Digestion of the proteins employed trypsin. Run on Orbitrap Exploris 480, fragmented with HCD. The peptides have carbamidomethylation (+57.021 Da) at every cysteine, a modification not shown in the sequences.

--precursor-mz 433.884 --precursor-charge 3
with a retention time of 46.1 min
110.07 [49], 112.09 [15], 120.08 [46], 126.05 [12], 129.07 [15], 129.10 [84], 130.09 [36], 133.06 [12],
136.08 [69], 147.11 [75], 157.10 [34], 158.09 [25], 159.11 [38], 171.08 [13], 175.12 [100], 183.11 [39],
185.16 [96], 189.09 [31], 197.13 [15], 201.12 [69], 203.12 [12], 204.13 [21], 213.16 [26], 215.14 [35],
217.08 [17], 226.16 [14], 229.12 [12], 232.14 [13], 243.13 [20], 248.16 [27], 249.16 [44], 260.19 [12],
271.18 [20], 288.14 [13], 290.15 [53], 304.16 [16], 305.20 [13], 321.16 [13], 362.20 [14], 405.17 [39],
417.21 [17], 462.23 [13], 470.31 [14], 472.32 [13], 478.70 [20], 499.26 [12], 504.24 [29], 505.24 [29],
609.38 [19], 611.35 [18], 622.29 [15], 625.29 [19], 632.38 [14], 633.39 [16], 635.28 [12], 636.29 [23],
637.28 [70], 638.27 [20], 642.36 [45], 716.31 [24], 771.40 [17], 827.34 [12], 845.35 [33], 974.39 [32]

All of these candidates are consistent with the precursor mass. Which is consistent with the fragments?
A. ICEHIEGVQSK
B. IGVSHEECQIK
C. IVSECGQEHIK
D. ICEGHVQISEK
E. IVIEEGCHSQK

Which one? E, IVIEEGCHSQK. Matches among the b and y ions: 2 for A, 2 for B, 3 for C, 1 for D and 7 for E.

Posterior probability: 99%
Matched peaks: {"immonium H": 110.07, "y1-H2O+": 129.10, "y1-NH3+": 130.09, "y1+": 147.11, "a2+": 185.16, "b2+": 213.16, "y3+": 362.20, "y8-H2O++": 478.70, "y4+": 499.26, "y6+": 716.31, "y7-H2O+": 827.34, "y7+": 845.35, "y8+": 974.39}